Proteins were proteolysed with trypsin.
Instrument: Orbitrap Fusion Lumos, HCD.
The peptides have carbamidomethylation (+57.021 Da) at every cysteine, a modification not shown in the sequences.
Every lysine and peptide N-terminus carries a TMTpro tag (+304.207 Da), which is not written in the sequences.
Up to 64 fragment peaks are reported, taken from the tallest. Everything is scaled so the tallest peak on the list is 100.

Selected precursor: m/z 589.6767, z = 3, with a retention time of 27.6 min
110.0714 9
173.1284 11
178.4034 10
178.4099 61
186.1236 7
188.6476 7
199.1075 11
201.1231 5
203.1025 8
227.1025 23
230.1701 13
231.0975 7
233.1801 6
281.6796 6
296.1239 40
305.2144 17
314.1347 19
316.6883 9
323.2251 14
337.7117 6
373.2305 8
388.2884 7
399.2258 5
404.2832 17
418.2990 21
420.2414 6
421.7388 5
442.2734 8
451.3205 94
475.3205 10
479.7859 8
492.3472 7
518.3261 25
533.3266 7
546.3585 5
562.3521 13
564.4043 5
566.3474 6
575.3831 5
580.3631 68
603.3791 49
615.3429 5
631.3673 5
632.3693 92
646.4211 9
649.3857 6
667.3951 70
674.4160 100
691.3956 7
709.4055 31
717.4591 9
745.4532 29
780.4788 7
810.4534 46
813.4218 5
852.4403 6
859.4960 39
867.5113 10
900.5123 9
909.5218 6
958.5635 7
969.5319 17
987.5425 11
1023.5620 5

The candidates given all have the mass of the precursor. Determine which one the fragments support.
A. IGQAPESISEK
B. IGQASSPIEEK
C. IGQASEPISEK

A.

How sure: 99%
Explained peaks:
173.13  int. SI-CO
199.11  int. PE-CO
201.12  int. SI
227.10  int. PE
281.68  y2-H2O 2+
296.12  int. PES-H2O
305.21  tag ion
314.13  int. PES
418.30  b1
451.32  y1
475.32  b2
562.35  y2-H2O
575.38  a3
580.36  y2
603.38  b3
646.42  a4
649.39  y3-H2O
667.40  y3
674.42  b4
780.48  y4
867.51  y5
900.51  b6
969.53  b7-H2O
987.54  b7